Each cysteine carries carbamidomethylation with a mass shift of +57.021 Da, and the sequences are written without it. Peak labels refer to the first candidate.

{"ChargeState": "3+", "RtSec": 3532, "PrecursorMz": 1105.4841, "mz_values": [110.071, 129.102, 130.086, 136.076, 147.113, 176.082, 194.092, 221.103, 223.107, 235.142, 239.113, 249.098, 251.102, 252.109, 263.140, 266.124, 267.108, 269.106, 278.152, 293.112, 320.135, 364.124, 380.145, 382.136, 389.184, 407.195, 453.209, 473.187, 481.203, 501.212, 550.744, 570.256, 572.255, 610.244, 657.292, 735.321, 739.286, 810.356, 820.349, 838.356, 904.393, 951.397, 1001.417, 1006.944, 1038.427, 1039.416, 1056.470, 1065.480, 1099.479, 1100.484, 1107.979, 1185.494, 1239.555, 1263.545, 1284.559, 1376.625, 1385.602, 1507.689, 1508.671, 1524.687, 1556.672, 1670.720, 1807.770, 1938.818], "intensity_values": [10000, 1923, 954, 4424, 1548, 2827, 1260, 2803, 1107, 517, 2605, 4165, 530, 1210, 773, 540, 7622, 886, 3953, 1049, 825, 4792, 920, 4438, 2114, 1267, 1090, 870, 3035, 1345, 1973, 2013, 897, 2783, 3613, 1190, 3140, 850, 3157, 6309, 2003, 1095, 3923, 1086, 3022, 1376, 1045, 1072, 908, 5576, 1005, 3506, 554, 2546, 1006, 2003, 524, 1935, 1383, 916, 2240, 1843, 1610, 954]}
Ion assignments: 147.113 -> y1 +K | 278.152 -> y2 +M | 407.195 -> y3 +E | 570.256 -> y4 +Y | 657.292 -> y5 +S | 820.349 -> y6 +Y | 951.397 -> y7 +M | 1038.427 -> y8 +S | 1185.494 -> y9 +F | 1284.559 -> y10 +V | 1385.602 -> y11 +T | 1556.672 -> y13 +GN | 1670.720 -> y14 +N | 1807.770 -> y15 +H | 904.393 -> y15++ | 1938.818 -> y16 +M | 1107.979 -> y18++ +YL | 1524.687 -> y25++ | 267.108 -> b2 +HE | 382.136 -> b3 +D | 481.203 -> b4 +V | 610.244 -> b5 +E | 739.286 -> b6 +E | 838.356 -> b7 +V | 1001.417 -> b8 +Y | 501.212 -> b8++ | 1100.484 -> b9 +V | 550.744 -> b9++ | 1263.545 -> b10 +Y | 1376.625 -> b11 +L | 1507.689 -> b12 +M | 1065.480 -> b18++ | 129.102 -> y1-H2O | 130.086 -> y1-NH3 | 389.184 -> y3-H2O | 249.098 -> b2-H2O | 364.124 -> b3-H2O | 1006.944 -> b17-H2O++ | 1056.470 -> b18-H2O++ | 1239.555 -> b21-NH3++ | 239.113 -> a2 | 453.209 -> a4 | 810.356 -> a7 | 1099.479 -> precursor-H2O+++ | 223.107 -> internal YS-CO | 235.142 -> internal VY-CO | 251.102 -> internal YS | 252.109 -> internal HN | 263.140 -> internal VY | 269.106 -> internal MH | 293.112 -> internal YE | 380.145 -> internal SYE | 473.187 -> internal EDVE | 110.071 -> immonium H | 136.076 -> immonium Y
Candidate: HEDVEEVYVYLMHNGNTVFSMYSYEMK
Estimated probability: 0.99
Lower-ranked matches: -
PTMs: none; Molecular formula: C148H212N34O47S3; Monoisotopic mass: 3313.4406 Da; Intensity explained: 91%; Species: Homo sapiens; Measured neutral mass: 3313.430 Da; Order not shown by the fragments: H1-E2, G15-N16

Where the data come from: Sampled organism(s): Homo sapiens. Protein cleavage by trypsin. Fragmentation | HCD.